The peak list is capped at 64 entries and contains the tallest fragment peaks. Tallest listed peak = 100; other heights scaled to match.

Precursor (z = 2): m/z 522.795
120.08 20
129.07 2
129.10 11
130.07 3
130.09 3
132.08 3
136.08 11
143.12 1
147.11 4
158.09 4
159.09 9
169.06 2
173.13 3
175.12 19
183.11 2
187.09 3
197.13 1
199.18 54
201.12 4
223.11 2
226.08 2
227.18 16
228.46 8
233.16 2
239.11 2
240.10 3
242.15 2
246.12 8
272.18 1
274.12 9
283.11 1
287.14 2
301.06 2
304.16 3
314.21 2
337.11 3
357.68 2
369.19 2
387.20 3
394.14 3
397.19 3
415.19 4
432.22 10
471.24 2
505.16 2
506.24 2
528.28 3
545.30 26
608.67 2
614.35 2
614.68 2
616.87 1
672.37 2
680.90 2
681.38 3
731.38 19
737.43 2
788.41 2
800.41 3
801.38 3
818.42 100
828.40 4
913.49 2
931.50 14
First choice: LLSWLQER
Conf.: 0.99
PTMs: none | Chemical formula: C48H77N13O13 | Monoisotopic mass: 1043.5764 Da | Backbone bonds with an ion: 7 of 7 | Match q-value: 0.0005 | Protein: Inositol 1,4,5-trisphosphate receptor-interacting protein-like 2 (ITPRIPL2, Q3MIP1) | Position in protein: 358-365 | Species: Homo sapiens
Peaks accounted for:
818.42 y6
199.18 a2
545.30 y4
175.12 y1
731.38 y5
227.18 b2
931.50 y7
432.22 y3
159.09 imm W
274.12 int SW
246.12 int SW-CO
415.19 y3-NH3
158.09 y1-NH3
201.12 int LS
387.20 int LSW
304.16 y2
528.28 y4-NH3
800.41 y6-H2O
173.13 int LS-CO
357.68 y5-NH3++
314.21 b3
913.49 y7-H2O
242.15 int LQ
287.14 y2-NH3
369.19 int LSW-H2O
183.11 int LS-H2O

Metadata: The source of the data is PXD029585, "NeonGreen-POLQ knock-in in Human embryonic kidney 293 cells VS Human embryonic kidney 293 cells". The sample comes from Homo sapiens. The sample: strain: HEK-293T; material: nuclear extract; extract: mNeonGreen-Trap immunoprecipitation. Protease used: trypsin. These are HCD spectra acquired on Orbitrap Exploris 480.